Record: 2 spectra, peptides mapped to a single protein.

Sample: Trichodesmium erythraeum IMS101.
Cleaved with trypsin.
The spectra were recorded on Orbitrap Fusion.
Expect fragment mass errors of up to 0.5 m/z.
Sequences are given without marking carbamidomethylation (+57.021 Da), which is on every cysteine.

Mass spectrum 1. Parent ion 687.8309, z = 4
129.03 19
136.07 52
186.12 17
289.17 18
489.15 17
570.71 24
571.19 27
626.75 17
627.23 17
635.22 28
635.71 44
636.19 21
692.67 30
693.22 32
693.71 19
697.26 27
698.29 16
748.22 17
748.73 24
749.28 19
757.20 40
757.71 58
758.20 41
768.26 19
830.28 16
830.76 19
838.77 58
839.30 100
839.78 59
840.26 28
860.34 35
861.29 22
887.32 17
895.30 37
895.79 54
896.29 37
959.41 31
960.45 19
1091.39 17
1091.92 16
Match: DAGKPVEYVLYEDEGHGFARPENR (high, 99%)
Identified fragments:
mz,ion
839.30,y14^2+
757.71,y13^2+
895.79,y15^2+
136.07,immonium Y
860.34,b8
959.41,b9
692.67,y12^2+
635.22,y11^2+
697.26,b7
570.71,y10^2+
861.29,b8 isotope
960.45,b9 isotope
289.17,y2
1091.39,y18^2+
698.29,b7 isotope

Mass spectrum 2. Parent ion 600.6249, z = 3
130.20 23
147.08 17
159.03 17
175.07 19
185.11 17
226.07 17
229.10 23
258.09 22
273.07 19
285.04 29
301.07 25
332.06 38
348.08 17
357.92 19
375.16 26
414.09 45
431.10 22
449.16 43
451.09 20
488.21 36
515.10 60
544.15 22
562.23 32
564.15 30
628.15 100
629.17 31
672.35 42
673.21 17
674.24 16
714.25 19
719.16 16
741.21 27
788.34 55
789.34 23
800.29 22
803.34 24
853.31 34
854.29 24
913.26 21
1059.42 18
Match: M(ox)HDDLIDGVNWLVEK (high, 99%)
Identified fragments:
mz,ion
628.15,b5
515.10,b4
788.34,y6
488.21,y4
629.17,b5 isotope
564.15,b10^2+
285.04,b2
741.21,b6
375.16,y3
789.34,y6 isotope
258.09,y2-H2O or b4^2+
913.26,b8
1059.42,y9
147.08,y1
159.03,immonium W

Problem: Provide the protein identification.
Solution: Peptidase S9, prolyl oligopeptidase active site region (Tery_2052, Q113N1).

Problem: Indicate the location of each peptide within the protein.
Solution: MHDDLIDGVNWLVEK (444-458), DAGKPVEYVLYEDEGHGFARPENR (574-597).

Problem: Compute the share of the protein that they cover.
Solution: 39 of its 630 residues (6%).